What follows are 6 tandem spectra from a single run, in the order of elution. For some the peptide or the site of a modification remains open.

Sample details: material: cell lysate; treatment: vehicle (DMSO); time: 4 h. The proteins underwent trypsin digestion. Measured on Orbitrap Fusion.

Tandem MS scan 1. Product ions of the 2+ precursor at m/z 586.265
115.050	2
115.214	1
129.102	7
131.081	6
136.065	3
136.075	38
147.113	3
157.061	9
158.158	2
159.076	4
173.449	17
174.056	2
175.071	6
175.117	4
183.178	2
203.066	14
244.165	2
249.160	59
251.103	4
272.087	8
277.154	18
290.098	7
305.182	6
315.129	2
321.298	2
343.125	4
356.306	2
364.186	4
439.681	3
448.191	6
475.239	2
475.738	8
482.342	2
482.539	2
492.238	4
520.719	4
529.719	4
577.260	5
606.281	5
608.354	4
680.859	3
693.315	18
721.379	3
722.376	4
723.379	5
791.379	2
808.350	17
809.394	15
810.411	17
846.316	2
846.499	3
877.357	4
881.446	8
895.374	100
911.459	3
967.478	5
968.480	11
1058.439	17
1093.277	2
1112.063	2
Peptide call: unidentified

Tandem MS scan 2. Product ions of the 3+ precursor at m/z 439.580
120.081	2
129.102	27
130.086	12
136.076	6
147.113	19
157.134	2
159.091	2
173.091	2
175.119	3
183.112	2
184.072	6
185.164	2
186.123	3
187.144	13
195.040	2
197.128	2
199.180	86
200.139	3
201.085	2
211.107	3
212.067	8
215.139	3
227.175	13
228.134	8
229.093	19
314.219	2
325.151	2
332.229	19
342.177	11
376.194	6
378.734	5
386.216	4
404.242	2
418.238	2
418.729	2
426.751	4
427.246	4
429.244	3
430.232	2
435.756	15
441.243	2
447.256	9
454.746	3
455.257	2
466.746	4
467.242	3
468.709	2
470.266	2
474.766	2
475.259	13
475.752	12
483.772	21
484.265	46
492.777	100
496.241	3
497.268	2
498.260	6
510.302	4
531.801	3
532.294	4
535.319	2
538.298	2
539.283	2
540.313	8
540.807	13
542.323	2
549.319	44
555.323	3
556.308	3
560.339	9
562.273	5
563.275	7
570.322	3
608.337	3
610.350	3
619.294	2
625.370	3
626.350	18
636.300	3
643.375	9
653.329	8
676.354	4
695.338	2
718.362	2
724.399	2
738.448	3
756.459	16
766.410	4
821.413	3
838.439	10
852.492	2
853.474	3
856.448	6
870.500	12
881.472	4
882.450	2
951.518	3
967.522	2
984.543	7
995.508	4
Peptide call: no confident match

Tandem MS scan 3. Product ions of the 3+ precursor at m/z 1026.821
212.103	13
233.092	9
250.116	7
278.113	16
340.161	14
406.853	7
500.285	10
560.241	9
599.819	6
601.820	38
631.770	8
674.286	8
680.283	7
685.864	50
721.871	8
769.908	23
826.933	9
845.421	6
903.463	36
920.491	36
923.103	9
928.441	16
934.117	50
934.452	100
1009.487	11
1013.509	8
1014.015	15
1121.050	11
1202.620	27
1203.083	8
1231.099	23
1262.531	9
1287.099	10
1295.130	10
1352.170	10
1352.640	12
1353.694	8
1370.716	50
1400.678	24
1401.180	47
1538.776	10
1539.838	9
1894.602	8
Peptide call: unassigned

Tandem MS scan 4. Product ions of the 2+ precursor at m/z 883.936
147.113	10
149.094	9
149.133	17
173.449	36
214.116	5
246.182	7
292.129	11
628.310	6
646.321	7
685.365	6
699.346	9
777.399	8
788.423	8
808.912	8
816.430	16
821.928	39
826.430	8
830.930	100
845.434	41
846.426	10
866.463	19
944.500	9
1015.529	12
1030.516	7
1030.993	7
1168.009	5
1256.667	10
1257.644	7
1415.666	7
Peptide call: no reliable match

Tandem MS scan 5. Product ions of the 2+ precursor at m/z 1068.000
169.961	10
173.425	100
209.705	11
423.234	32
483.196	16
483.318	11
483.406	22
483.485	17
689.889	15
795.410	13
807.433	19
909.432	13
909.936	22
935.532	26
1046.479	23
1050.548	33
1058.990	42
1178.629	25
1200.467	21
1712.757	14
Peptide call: TSEYC[+58.0055]DSLKDKGLVDTFR
Posterior probability: 0.90
Alternatives: -
Protein: Glycerol kinase (glpK, A0ABV1DC33)
Protein's organism: Enterocloster hominis
Peak labels: y3+ 423.234; y12++ 689.889; y7+ 807.433; y15++ 909.432; y15++ isotope 909.936; y8+ 935.532; y9+ 1050.548; p-H2O++ 1058.990; b10+ 1200.467; b15+ 1712.757

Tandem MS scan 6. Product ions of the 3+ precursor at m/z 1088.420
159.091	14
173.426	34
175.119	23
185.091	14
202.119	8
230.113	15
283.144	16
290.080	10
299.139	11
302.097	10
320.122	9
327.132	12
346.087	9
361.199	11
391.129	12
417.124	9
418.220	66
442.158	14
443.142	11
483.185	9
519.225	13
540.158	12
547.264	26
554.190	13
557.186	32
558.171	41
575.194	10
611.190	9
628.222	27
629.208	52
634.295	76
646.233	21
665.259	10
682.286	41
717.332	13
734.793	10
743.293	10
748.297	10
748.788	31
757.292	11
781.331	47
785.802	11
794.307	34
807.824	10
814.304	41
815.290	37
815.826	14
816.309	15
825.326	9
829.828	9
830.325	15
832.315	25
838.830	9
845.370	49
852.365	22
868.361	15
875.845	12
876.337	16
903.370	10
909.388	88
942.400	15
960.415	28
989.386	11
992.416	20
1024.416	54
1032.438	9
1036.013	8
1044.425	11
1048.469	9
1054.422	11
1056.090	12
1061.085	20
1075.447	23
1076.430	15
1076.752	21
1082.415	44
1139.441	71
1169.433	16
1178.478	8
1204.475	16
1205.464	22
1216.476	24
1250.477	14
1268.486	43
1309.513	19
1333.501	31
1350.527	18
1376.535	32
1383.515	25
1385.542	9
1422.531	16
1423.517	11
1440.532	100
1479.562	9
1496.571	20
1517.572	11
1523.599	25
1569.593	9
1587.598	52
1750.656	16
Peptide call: QTDDDAWKTC[+58.0055]QYYFGDEDDGAM[+15.9949]SEGWR
Posterior probability: 0.90
Alternatives: -
Protein: Cell wall-binding repeat protein (CLOSTASPAR_06705, C0DBP8)
Protein's organism: [Clostridium] asparagiforme
Peak labels: imm(W) 159.091; y1+ 175.119; a2+ 202.119; b2+ 230.113; int C[+58.0055]Q 290.080; int DDA 302.097; int FGD 320.122; b3-H2O+ 327.132; int DDD 346.087; y2+ 361.199; int TC[+58.0055]Q 391.129; int DDDA 417.124; y3+ 418.220; b4-H2O+ 442.158; b4-NH3+ 443.142; int YFGD 483.185; int KTC[+58.0055]Q 519.225; y4+ 547.264; int TC[+58.0055]QY 554.190; b5-H2O+ 557.186; b5-NH3+ 558.171; b5+ 575.194; b6-H2O+ 628.222; b6-NH3+ 629.208; y5+ 634.295; b6+ 646.233; y6-CH4SO+ 717.332; b12-H2O++ 748.297; b12-NH3++ 748.788; b12++ 757.292; y6+ 781.331; y14++ 794.307; b7-H2O+ 814.304; b7-NH3+ 815.290; b13-H2O++ 829.828; b13-NH3++ 830.325; b7+ 832.315; b13++ 838.830; y7+ 852.365; y15++ 875.845; b14-H2O++ 903.370; y8+ 909.388; b8-H2O+ 942.400; b8+ 960.415; b16-H2O++ 989.386; y9+ 1024.416; b9-NH3+ 1044.425; y10-CH4SO+ 1075.447; p-H2O+++ 1082.415; y10+ 1139.441; b19-NH3++ 1169.433; y20++ 1216.476; y11-H2O+ 1250.477; y11+ 1268.486; y21++ 1309.513; b11-NH3+ 1333.501; b11+ 1350.527; y13-CH4SO+ 1376.535; y12+ 1383.515; y13-H2O+ 1422.531; b24++ 1423.517; y13+ 1440.532; b12-NH3+ 1496.571; y25++ 1517.572; y14-CH4SO+ 1523.599; y14-H2O+ 1569.593; y14+ 1587.598; y15+ 1750.656